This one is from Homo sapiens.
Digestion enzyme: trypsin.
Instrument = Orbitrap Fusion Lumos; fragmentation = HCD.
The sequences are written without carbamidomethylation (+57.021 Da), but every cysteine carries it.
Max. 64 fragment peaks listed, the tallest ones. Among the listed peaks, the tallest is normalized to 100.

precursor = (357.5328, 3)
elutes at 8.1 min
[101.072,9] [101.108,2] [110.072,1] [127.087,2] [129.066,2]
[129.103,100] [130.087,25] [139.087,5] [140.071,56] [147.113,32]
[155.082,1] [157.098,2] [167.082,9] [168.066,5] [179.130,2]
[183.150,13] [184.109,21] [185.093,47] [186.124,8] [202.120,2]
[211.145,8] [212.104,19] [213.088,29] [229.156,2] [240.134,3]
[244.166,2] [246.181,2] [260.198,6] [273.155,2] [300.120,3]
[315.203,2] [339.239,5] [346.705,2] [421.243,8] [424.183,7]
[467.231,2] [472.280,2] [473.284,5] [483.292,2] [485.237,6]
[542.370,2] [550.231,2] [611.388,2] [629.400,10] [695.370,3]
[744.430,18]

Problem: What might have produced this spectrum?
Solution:
- QTPDSGKPLK | 99%

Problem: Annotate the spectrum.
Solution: a1 101.072, imm. K 101.108, y1-H2O 129.103, y1-NH3 130.087, y1 147.113, y3++ 179.130, a2 202.120, b2-H2O 212.104, b2-NH3 213.088, y2 260.198, SGK internal 273.155, PDS internal 300.120, y6++ 315.203, y3-H2O 339.239, y8++ 421.243, b4-H2O 424.183, PDSGK internal 485.237, y5 542.370, y6-H2O 611.388, y6 629.400, y7 744.430

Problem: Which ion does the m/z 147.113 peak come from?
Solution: m/z 147.113, ion y1, the last residue (K), charge 1+.

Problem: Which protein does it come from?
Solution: Proliferation marker protein Ki-67 (MKI67, P46013), residues 2948 to 2957.

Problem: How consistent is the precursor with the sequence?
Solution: The expected m/z is 357.5329, making the error -0.2 ppm.

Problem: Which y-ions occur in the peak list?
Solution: y1, y2, y3, y5, y6, y7 and y8.